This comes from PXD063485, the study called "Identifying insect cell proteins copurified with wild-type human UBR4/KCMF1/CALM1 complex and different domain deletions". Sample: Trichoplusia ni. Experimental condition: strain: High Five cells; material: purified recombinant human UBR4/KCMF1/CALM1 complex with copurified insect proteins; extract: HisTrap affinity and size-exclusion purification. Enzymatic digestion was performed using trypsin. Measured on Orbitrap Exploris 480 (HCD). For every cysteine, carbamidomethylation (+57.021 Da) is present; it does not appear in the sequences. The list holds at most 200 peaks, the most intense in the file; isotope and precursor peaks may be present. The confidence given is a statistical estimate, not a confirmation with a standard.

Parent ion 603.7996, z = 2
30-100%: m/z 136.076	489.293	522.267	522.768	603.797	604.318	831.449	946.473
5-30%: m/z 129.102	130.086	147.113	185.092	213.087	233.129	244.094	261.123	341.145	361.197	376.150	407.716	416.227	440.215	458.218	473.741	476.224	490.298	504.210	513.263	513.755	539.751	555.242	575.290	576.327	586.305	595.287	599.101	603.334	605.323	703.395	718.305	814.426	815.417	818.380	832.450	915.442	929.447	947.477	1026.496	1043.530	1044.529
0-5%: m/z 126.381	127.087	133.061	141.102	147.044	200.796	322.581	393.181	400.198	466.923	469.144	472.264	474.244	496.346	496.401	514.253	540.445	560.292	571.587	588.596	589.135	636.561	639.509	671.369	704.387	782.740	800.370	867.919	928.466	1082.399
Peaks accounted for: y1-H2O (129.102); y1-NH3 (130.086); immonium Y (136.076); y1 (147.113); internal-PD-CO (185.092); internal-PD (213.087); a2 (233.129); internal-DQ (244.094); b2 (261.123); internal-PDQ (341.145); b3 (376.150); y6-NH3 2+ (407.716); y6 2+ (416.227); internal-PDQV (440.215); internal-DWR (458.218); y3-NH3 (472.264); y7 2+ (473.741); y7 2+ isotope (474.244); y3 (489.293); y3 isotope (490.298); b4 (504.210); y8-H2O 2+ (513.263); y8-NH3 2+ (513.755); y8-NH3 2+ isotope (514.253); y8 2+ (522.267); y8 2+ isotope (522.768); internal-PDQVD (555.242); y4-H2O (586.305); precursor-NH3 2+ (595.287); precursor 2+ (603.797); y5 (703.395); b6 (718.305); y6-NH3 (814.426); y6 (831.449); y6 isotope (832.450); y7-H2O (928.466); y7-NH3 (929.447); y7 (946.473); y7 isotope (947.477); y8-NH3 (1026.496); y8 (1043.530); y8 isotope (1044.529)
Candidate: YPDQVDWRK
Match probability: 0.99
Next best: none
Mods: none | Elemental formula: C55H79N15O16 | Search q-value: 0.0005 | Species: Trichoplusia ni | Cleavage: one end was not made by the enzyme | Residues whose order the peaks leave open: V5-D6, W7-R8